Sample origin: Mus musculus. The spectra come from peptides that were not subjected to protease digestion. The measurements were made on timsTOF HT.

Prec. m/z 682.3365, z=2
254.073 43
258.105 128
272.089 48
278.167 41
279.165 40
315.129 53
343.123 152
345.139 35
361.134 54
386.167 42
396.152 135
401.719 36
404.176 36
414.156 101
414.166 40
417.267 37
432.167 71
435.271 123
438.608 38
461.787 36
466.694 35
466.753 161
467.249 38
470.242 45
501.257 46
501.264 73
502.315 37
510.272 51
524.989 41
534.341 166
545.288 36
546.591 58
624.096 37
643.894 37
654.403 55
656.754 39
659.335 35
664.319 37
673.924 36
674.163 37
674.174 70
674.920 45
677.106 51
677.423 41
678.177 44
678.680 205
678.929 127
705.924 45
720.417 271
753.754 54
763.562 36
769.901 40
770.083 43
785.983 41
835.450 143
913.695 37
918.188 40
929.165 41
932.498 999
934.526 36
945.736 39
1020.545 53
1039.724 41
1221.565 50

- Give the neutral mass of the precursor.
  Using (m/z − 1.00728) × 2, the mass is 1362.658 Da.

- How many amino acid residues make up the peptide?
  12 amino acid residues.

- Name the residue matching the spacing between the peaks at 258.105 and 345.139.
  The gap comes to 87.034. The residue that fits is serine (S), residue mass 87.032.

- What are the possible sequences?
  AADSSPDWVRLF
Reliability: 99%

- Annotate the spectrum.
  258.105 b3; 279.165 y2; 345.139 b4; 361.134 internal ADSS; 404.176 a5; 414.166 b5-H2O; 432.167 b5; 435.271 y3; 466.753 y7^2; 501.264 y8-H2O^2; 510.272 y8^2; 534.341 y4; 720.417 y5; 835.450 y6; 932.498 y7